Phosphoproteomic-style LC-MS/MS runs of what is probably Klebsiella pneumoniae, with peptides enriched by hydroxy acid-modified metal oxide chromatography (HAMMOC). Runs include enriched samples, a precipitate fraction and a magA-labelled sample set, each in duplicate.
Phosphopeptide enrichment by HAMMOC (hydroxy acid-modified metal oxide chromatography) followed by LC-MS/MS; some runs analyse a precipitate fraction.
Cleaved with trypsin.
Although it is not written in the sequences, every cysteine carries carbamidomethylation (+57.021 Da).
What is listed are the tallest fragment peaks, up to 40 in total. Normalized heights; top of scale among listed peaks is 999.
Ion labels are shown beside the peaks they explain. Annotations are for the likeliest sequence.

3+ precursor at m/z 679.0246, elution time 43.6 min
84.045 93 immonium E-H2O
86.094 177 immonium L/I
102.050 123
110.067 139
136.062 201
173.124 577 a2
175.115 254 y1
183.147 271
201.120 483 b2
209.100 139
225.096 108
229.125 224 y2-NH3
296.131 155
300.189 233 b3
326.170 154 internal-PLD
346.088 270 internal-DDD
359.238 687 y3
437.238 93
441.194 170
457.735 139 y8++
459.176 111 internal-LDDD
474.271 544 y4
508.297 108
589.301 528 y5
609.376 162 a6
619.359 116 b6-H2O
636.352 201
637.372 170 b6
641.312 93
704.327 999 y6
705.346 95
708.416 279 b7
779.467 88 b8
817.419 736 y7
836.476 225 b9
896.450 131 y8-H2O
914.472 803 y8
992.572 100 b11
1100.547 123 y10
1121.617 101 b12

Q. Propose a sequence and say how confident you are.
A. SLVLSHAAGVGEPLDDDLAR, 99%

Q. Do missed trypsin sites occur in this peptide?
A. None.